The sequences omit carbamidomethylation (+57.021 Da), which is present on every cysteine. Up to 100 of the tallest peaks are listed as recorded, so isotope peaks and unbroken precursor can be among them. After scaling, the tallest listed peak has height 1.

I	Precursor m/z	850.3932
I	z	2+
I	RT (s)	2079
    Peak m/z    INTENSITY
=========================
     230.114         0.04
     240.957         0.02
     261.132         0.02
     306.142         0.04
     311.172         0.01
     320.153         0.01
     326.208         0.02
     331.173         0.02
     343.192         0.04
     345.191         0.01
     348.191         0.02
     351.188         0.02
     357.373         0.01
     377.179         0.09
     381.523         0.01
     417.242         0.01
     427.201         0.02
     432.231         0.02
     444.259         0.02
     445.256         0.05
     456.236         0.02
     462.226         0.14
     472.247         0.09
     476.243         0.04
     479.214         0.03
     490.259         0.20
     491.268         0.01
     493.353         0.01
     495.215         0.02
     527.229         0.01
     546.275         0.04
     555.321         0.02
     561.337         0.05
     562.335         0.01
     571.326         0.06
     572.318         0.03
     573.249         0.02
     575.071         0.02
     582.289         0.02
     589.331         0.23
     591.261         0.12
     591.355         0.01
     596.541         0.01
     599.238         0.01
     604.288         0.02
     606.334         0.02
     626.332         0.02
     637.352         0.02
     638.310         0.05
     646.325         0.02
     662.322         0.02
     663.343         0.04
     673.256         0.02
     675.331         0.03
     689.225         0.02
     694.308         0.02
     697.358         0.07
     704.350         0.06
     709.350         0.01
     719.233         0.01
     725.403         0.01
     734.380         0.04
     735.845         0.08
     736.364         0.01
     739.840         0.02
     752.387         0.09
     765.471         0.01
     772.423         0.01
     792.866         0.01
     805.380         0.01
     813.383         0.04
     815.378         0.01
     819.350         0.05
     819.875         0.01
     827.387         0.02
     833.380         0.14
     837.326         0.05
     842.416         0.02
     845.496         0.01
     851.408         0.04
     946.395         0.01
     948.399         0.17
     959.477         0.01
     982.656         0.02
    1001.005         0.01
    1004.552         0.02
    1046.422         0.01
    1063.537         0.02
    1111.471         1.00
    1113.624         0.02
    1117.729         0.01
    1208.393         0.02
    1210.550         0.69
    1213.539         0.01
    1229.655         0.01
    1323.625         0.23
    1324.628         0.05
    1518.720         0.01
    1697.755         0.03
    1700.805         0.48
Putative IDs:
* GTAFIVYDEIEDAEK | almost certain, 99%
Mods: none
Share of listed intensity explained: 64%
Bonds covered: 9 of 14
Protein: RRM domain-containing protein (PDIGIT_LOCUS13656, A0A9W4UQZ1)
Protein positions: 213-227
Observed mass: 1698.772 Da
Residues the ladder does not order: G1-A3, D12-K15
Labelled peaks: 462.226 is y4, 591.261 is y5, 704.350 is y6, 833.380 is y7, 948.399 is y8, 1111.471 is y9, 1210.550 is y10, 1323.625 is y11, 662.322 is y11++, 735.845 is y12++, 230.114 is b3, 377.179 is b4, 490.259 is b5, 589.331 is b6, 752.387 is b7, 573.249 is y5-H2O, 815.378 is y7-H2O, 813.383 is y14-NH3++, 472.247 is b5-H2O, 571.326 is b6-H2O, 734.380 is b7-H2O, 561.337 is a6, 562.335 is a6 isotope, 1324.628 is y11 isotope

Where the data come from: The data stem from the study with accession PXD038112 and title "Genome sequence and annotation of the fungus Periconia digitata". Material from Periconia digitata was analysed. Digest: trypsin. Instrument of acquisition: timsTOF Pro.